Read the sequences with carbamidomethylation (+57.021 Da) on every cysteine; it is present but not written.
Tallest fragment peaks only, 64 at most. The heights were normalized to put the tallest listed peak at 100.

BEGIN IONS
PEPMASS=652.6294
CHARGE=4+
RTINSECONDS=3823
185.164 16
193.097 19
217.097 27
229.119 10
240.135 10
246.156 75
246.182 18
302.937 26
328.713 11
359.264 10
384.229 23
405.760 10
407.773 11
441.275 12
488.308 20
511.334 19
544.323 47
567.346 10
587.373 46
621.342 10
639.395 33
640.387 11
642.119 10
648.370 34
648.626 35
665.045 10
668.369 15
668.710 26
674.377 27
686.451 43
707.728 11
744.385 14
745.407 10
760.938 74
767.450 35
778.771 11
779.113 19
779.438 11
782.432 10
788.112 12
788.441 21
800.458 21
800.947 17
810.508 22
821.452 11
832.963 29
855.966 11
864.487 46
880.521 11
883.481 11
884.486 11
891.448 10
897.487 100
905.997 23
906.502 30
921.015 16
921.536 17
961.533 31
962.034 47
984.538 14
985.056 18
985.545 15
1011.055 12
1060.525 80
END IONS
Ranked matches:
  LRQLQQLQQLRDSGEKVVEIVK 0.99
PTMs: none
Chemical formula: C113H199N35O35
Precursor error: +0.7 ppm
Matched intensity: 56%
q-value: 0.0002
Protein: U4/U6.U5 tri-snRNP-associated protein 1 (SART1, O43290)
Precursor neutral mass: 2606.488 Da
Residues the ladder does not order: L1-L4, Q9-D12, S13-G14, V21-K22
Interpreted peaks: 897.487 -> b15²⁺, 760.938 -> b12²⁺, 962.034 -> b16²⁺ 13C, 544.323 -> y10²⁺, 864.487 -> y15²⁺, 587.373 -> y5, 686.451 -> y6, 767.450 -> b6, 648.626 -> precursor-NH3⁴⁺ 13C, 648.370 -> precursor-NH3⁴⁺, 639.395 -> b5, 961.533 -> b16²⁺, 832.963 -> b14²⁺, 674.377 -> b17³⁺, 384.229 -> b6²⁺, 800.458 -> y14²⁺, 788.441 -> b20³⁺ 13C, 488.308 -> y4, 511.334 -> b4, 246.182 -> y2, 985.056 -> y17²⁺, 921.015 -> y16²⁺, 788.112 -> b20³⁺, 1011.055 -> b17²⁺, 855.966 -> y15-NH3²⁺, 407.773 -> y7²⁺, 359.264 -> y3, 229.119 -> int(VE)

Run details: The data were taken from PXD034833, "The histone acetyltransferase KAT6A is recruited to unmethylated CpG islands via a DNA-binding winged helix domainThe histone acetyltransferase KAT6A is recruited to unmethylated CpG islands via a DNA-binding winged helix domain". Sample from Homo sapiens. The sample: strain: HEK293; material: cells; extract: FLAG immunoprecipitation. The peptides come from proteins digested with trypsin. Peptides were fragmented with HCD and the spectra were recorded on Q Exactive HF.